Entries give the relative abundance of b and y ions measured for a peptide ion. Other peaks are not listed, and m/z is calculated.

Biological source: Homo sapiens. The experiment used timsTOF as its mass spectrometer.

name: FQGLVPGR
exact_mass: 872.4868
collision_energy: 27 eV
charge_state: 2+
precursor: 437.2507
[232.140, 38] (y_2)
[276.134, 30] (b_2)
[333.156, 50] (b_3)
[428.262, 100] (y_4)
[446.240, 33] (b_4)
[642.361, 47] (b_6)

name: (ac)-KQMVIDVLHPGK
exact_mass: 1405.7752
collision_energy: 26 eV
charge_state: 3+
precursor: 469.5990
[299.171, 78] (b_2)
[301.187, 77] (y_3)
[383.216, 17] (y_7^2+)
[430.212, 68] (b_3)
[438.246, 60] (y_4)
[439.758, 100] (y_8^2+)
[529.280, 97] (b_4)
[551.330, 99] (y_5)
[650.398, 76] (y_6)
[757.391, 51] (b_6)
[765.425, 28] (y_7)
[856.460, 85] (b_7)
[878.509, 22] (y_8)
[977.578, 43] (y_9)

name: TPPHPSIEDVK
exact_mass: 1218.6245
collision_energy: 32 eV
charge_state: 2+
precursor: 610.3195
[246.181, 86] (y_2)
[433.219, 100] (b_4)
[603.335, 64] (y_5)
[787.420, 86] (y_7)
[859.431, 94] (b_8)
[924.479, 46] (y_8)
[974.458, 40] (b_9)
[1021.531, 73] (y_9)
[1073.526, 56] (b_10)

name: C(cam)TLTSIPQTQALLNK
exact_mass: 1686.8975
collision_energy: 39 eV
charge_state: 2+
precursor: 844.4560
[262.086, 49] (b_2)
[375.170, 37] (b_3)
[476.217, 34] (b_4)
[558.361, 38] (y_5)
[563.249, 29] (b_5)
[676.333, 29] (b_6)
[686.420, 33] (y_6)
[787.467, 23] (y_7)
[915.526, 25] (y_8)
[1012.579, 100] (y_9)
[1125.663, 16] (y_10)
[1212.695, 30] (y_11)
[1313.742, 35] (y_12)
[1426.826, 27] (y_13)

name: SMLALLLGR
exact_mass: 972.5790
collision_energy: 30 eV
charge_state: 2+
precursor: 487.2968
[219.080, 22] (b_2)
[332.164, 38] (b_3)
[345.224, 24] (y_3)
[403.201, 16] (b_4)
[458.309, 48] (y_4)
[571.393, 66] (y_5)
[629.369, 18] (b_6)
[642.430, 100] (y_6)
[755.514, 65] (y_7)

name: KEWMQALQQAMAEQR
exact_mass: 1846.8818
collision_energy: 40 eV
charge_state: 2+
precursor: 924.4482
[258.145, 69] (b_2)
[444.224, 93] (b_3)
[575.265, 57] (b_4)
[703.323, 91] (b_5)
[705.335, 77] (y_6)
[774.360, 37] (b_6)
[833.393, 80] (y_7)
[887.444, 100] (b_7)
[961.452, 72] (y_8)
[1074.536, 50] (y_9)
[1145.573, 64] (y_10)

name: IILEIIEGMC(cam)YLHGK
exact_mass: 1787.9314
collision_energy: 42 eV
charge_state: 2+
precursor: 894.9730
[227.175, 68] (b_2)
[340.259, 27] (b_3)
[341.193, 38] (y_3)
[454.277, 34] (y_4)
[469.302, 100] (b_4)
[582.386, 40] (b_5)
[617.341, 20] (y_5)
[695.470, 39] (b_6)
[777.371, 16] (y_6)
[824.513, 22] (b_7)
[881.534, 27] (b_8)
[908.412, 27] (y_7)
[965.433, 30] (y_8)
[1012.575, 30] (b_9)
[1094.476, 41] (y_9)
[1172.605, 23] (b_10)
[1207.560, 28] (y_10)
[1320.644, 19] (y_11)
[1335.669, 20] (b_11)
[1448.753, 31] (b_12)
[1449.687, 17] (y_12)

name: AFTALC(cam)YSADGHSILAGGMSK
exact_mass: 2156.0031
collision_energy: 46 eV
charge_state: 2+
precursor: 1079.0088
[479.228, 70] (y_5)
[550.265, 72] (y_6)
[663.349, 37] (y_7)
[664.312, 56] (b_6)
[1000.524, 100] (y_10)